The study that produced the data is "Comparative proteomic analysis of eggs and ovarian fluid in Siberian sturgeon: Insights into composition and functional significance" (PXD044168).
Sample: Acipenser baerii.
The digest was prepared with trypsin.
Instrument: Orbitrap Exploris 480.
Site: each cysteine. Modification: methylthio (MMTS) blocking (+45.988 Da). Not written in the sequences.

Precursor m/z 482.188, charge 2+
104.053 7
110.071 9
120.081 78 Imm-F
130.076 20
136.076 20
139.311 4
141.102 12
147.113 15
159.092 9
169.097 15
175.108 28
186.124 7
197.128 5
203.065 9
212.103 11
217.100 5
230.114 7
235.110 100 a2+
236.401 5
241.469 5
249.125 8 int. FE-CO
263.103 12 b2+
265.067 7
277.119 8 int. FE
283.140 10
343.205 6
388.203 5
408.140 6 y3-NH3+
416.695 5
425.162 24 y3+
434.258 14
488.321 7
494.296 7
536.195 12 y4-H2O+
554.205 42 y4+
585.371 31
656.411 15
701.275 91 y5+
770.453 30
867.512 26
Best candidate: DFFETCR (0.90)
Elemental formula: C41H58N10O13S2; Calculated monoisotopic mass: 962.3626 Da; Matched intensity: 52%; Cleavages seen: 3 of 6; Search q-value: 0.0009; Neutral mass: 962.361 Da